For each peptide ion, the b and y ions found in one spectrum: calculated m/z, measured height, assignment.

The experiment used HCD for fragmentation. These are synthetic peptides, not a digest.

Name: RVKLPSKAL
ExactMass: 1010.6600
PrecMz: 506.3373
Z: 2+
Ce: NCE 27
mass_to_charge: [132.102,203.139,297.708,331.234,341.224,384.272,405.271,440.790,515.319,594.409,681.441,809.536]
rel_int: [20,50,30,50,30,30,959,999,80,20,90,80]
label: ["y(1)","y(2)","b(5)++","y(3)","b(6)++","b(3)","b(7)++","b(8)++","y(5)","b(5)","b(6)","b(7)"]

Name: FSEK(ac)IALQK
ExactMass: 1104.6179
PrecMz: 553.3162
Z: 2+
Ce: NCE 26
mass_to_charge: [147.113,235.108,275.171,364.150,371.745,388.255,436.266,459.293,479.782,534.256,572.377,647.340,718.377,742.482,831.461,871.525,958.557,959.520]
rel_int: [579,519,360,100,70,380,320,969,779,340,939,230,280,959,190,999,839,330]
label: ["y(1)","b(2)","y(2)","b(3)","y(6)++","y(3)","y(7)++","y(4)","y(8)++","b(4)","y(5)","b(5)","b(6)","y(6)","b(7)","y(7)","y(8)","b(8)"]

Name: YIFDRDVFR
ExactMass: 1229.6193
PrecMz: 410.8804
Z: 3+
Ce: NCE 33
mass_to_charge: [175.119,322.187,346.696,404.209,421.256,477.743,534.285,536.283]
rel_int: [250,70,270,60,160,999,420,80]
label: ["y(1)","y(2)","y(5)++","y(6)++","y(3)","y(7)++","y(8)++","y(4)"]

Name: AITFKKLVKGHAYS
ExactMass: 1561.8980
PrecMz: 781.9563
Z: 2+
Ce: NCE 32
mass_to_charge: [185.128,286.176,534.231,565.838,612.385,647.903,662.326,689.434,689.896,729.435,761.394,802.519,874.478,901.587,1002.573,1130.668,1277.736]
rel_int: [559,639,300,210,589,999,480,170,539,669,270,290,420,420,689,390,130]
label: ["b(2)","b(3)","y(5)","y(10)++","b(11)++","b(12)++","y(6)","b(6)","y(12)++","b(13)++","y(7)","b(7)","y(8)","b(8)","y(9)","y(10)","y(11)"]

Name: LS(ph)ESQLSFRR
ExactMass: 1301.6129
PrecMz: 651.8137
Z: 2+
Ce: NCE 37
mass_to_charge: [175.119,331.220,339.706,403.735,447.251,478.288,511.773,565.320,678.405,806.463,893.495,1022.538]
rel_int: [919,50,50,90,999,70,200,230,160,60,100,40]
label: ["y(1)","y(2)","y(5)++","y(6)++","y(7)++","y(3)","y(8)++","y(4)","y(5)","y(6)","y(7)","y(8)"]

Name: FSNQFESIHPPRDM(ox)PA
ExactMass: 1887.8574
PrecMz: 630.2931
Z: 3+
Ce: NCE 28
mass_to_charge: [187.108,235.108,334.143,349.151,400.192,468.721,477.209,525.263,545.751,568.779,633.301,702.324,706.835,753.320,770.864,778.368,799.377,827.886,851.886,871.402,936.436,953.436,1049.520,1090.495,1136.552,1265.594]
rel_int: [90,400,30,60,240,210,110,30,50,240,490,90,999,20,340,40,999,819,10,809,170,20,20,20,30,20]
label: ["y(2)","b(2)","y(3)","b(3)","y(7)++","y(8)++","b(4)","y(9)++","b(9)++","y(10)++","y(11)++","y(6)","y(12)++","b(6)","y(13)++","b(13)++","y(7)","y(14)++","b(14)++","y(15)++","y(8)","b(8)","y(9)","b(9)","y(10)","y(11)"]